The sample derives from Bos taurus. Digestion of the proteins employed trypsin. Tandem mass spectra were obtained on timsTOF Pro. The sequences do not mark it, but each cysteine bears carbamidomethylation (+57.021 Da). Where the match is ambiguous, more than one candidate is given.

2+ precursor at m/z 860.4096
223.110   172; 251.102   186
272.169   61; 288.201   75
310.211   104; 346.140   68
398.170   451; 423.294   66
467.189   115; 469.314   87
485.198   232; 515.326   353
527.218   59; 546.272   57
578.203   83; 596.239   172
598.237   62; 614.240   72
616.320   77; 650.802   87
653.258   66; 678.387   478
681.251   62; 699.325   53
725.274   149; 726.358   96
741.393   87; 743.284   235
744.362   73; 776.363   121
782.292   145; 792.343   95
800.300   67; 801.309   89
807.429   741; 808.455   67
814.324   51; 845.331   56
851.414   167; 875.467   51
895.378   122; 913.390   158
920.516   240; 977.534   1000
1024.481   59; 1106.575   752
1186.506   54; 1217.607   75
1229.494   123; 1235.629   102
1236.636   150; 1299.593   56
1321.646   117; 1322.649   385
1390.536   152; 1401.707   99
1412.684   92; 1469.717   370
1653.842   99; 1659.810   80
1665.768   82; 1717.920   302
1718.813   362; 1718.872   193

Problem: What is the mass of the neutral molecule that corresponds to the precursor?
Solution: M = (m/z − 1.00728) × 2 = 1718.805 Da.

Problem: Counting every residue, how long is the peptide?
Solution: 14 amino acid residues.

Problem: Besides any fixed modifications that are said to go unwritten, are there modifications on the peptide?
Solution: No, none.

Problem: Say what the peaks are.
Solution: 288.201 y2 +IR; 515.326 y4 +NI; 678.387 y5 +Y; 807.429 y6 +E; 920.516 y7 +I; 977.534 y8 +G; 1106.575 y9 +E; 1235.629 y10 +E; 1322.649 y11 +S; 1469.717 y12 +F; 251.102 b2 +SY; 398.170 b3 +F; 485.198 b4 +S; 614.240 b5 +E; 743.284 b6 +E; 800.300 b7 +G; 913.390 b8 +I; 1217.607 y10-H2O; 726.358 y12-H2O^2+; 467.189 b4-H2O; 725.274 b6-H2O; 782.292 b7-H2O; 895.378 b8-H2O; 851.414 p-H2O^2+; 1236.636 y10 13C

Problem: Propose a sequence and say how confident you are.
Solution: SYFSEEGIEYNIIR (99%)

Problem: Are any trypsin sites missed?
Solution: None were missed.

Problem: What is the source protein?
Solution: Lysosomal acid glucosylceramidase (GBA1, Q2KHZ8), residues 146 to 159.